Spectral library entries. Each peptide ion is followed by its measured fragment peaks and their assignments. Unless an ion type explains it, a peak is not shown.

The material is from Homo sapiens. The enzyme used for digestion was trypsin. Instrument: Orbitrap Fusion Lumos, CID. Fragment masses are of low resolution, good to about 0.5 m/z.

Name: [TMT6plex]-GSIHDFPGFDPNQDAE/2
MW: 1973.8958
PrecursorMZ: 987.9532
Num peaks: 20
487.31 3 b3
624.46 7 b4
656.27 4 y6-NH3
673.36 38 y6
739.49 36 b5
757.45 4 b12++
788.33 6 y7
821.45 11 b13++
858.51 4 a6
878.99 40 b14++
886.52 60 b6
914.58 32 b15++
979.24 9 p-H2O++
1040.66 3 b8
1089.52 52 y10
1187.69 21 b9
1236.60 15 y11
1284.74 4 b10-H2O
1302.70 100 b10
1303.72 6 b10 isotope
Conf.: 99%

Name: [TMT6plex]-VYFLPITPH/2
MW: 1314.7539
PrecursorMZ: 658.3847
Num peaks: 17
235.14 19 y2-H2O
253.18 26 y2
329.32 2 b1
354.23 4 y3
492.39 2 b2
546.44 2 y5-H2O
564.42 11 y5
639.45 6 b3
640.48 3 b3 isotope
649.47 21 p-H2O++
752.60 45 b4
849.59 2 b5
962.72 24 b6
987.68 2 y8
1035.73 2 a7
1045.72 5 b7-H2O
1063.77 100 b7
Conf.: 99%

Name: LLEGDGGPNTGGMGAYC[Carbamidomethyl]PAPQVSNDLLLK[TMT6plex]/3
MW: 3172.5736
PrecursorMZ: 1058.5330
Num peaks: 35
376.29 17 y1
489.38 21 y2
602.48 14 y3
678.60 81 y10++
715.58 10 y4
762.72 65 y12++
830.65 8 y5
842.79 100 y13++
924.30 23 y14++
944.65 13 y6
988.35 28 y16++
1031.75 34 y7
1032.69 17 y7 isotope
1082.44 9 y18++
1111.03 19 y19++
1130.74 15 y8
1131.67 8 y8 isotope
1199.67 14 b13
1287.05 13 b26++ or y23-NH3++
1327.71 14 b15
1328.61 7 b15 isotope
1334.43 15 b27-H2O++
1343.50 25 b27++
1355.91 34 y10
1356.92 23 y10 isotope
1410.04 8 y26++
1472.72 13 b16-H2O
1473.65 9 b16-H2O isotope
1490.73 40 b16
1491.73 28 b16 isotope
1523.99 10 y12
1650.76 28 b17
1651.73 30 b17 isotope
1818.85 31 b19
1819.83 34 b19 isotope
Conf.: 99%